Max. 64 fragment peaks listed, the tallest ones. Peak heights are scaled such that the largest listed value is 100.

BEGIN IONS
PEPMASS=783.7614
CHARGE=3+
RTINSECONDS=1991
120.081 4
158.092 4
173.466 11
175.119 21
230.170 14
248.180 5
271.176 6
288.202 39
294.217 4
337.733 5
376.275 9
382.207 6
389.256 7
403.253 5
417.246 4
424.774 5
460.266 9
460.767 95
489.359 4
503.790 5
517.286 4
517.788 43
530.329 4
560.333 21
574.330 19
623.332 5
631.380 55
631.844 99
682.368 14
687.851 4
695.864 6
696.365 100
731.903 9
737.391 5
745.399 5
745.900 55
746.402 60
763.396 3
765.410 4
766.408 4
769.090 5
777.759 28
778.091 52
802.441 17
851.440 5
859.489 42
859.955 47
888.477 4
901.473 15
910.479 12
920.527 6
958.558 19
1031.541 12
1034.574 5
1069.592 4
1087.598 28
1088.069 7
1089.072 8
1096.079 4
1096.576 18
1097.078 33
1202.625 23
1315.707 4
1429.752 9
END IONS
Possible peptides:
1. [+229.1629]-K[+229.1629]SMDNLDEVLDTLELR 99%
Formula: C95[13C]8H175N23[15N]2O34S
Theoretical neutral mass: 2348.2663 Da
Mass error: -1.7 ppm
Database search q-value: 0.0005
Protein: Translation initiation factor RLI1 (RLI1, G0SEV9)
Organism: Chaetomium thermophilum
Observed mass: 2348.262 Da
Assignments: 175.12 [y1] | 288.20 [y2] | 417.25 [y3] | 530.33 [y4] | 631.38 [y5] | 746.40 [y6] | 859.49 [y7] | 958.56 [y8] | 1087.60 [y9] | 1202.63 [y10] | 1315.71 [y11] | 1429.75 [y12] | 294.22 [b1^2] | 337.73 [b2^2] | 403.25 [b3^2] | 920.53 [b4] | 460.77 [b4^2] | 1034.57 [b5] | 517.79 [b5^2] | 574.33 [b6^2] | 631.84 [b7^2] | 696.37 [b8^2] | 745.90 [b9^2] | 802.44 [b10^2] | 859.96 [b11^2] | 910.48 [b12^2] | 1031.54 [b14^2] | 158.09 [y1-17] | 271.18 [y2-17] | 1069.59 [y9-18] | 623.33 [b7-17^2] | 687.85 [b8-17^2] | 737.39 [b9-17^2] | 851.44 [b11-17^2] | 901.47 [b12-18^2] | 777.76 [precursor-18^3] | 778.09 [precursor-17^3] | 230.17 [cleaved tag]

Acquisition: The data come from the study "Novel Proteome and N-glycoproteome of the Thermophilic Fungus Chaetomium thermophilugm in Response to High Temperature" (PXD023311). Source organism: Thermochaetoides thermophila. Recorded for this sample: strain: CGMCC 3.17990; material: mycelium; medium: CCM medium; time: 3 days growth; temperature: 30, 50 and 55 °C mixed in one TMT set; fraction: 16. Digested with trypsin. Note that the data were acquired on Q Exactive Plus with HCD fragmentation.